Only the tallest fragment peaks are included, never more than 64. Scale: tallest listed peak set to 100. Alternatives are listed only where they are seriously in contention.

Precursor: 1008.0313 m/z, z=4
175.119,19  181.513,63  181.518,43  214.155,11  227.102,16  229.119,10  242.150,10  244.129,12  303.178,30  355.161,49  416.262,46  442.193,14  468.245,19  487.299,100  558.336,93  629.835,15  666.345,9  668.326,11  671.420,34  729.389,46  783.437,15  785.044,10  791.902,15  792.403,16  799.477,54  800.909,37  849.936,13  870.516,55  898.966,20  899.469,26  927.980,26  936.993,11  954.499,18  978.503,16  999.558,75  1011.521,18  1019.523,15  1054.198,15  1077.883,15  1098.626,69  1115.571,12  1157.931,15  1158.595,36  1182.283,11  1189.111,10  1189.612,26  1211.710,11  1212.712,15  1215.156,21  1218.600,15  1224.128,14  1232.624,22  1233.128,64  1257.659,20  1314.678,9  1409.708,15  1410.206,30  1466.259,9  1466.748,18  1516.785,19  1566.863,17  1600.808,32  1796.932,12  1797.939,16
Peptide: LSSVRGEPQFGVGGTQPVGPSPELSPEQIVEAQLAALQR - very high
Precursor error: -0.2 ppm
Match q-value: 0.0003
Precursor neutral mass: 4028.096 Da
Peak assignments:
- 175.119: y1 +R
- 303.178: y2 +Q
- 416.262: y3 +L
- 487.299: y4 +A
- 558.336: y5 +A
- 671.420: y6 +L
- 799.477: y7 +Q
- 870.516: y8 +A
- 999.558: y9 +E
- 1098.626: y10 +V
- 1211.710: y11 +I
- 783.437: y14++ +PEQ
- 1215.156: y23++
- 729.389: b7
- 954.499: b9 +PQ
- 1158.595: b11 +FG
- 1257.659: b12 +V
- 1314.678: b13 +G
- 1600.808: b16 +GTQ
- 800.909: b16++
- 1796.932: b18 +PV
- 898.966: b18++
- 1019.523: b21++ +GPS
- 1189.111: b24++ +PEL
- 1232.624: b25++ +S
- 1409.708: b28++ +PEQ
- 1466.259: b29++ +I
- 791.902: b16-H2O++
- 214.155: QI-CO internal
- 227.102: EP internal
- 229.119: VE internal
- 242.150: QI internal
- 355.161: EPQ internal
- 442.193: SPEQ internal
- 468.245: PEQI internal
- 792.403: b16-H2O++ iso1
- 899.469: b18++ iso1
- 1189.612: b24++ iso1
- 1212.712: y11 iso1
- 1233.128: b25++ iso1
- 1410.206: b28++ iso1
- 1797.939: b18 iso1

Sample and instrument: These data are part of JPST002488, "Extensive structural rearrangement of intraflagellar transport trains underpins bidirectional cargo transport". This one is from Chlamydomonas reinhardtii. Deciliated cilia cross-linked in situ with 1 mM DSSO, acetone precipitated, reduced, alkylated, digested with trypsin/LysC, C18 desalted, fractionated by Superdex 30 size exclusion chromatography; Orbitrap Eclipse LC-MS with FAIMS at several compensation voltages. Sample conditions: strain: CC-4422 (dhc1b-3, mt+); genotype: dhc1b-3 temperature-sensitive dynein-2 heavy chain mutant; material: cilia; treatment: 34 °C for 10 hours, in situ DSSO cross-linking; medium: Tris-acetate-phosphate (TAP); extract: DSSO cross-linked peptides, size exclusion chromatography fraction; fraction: SEC B2. Digest: trypsin. Note that the instrument was Orbitrap Eclipse.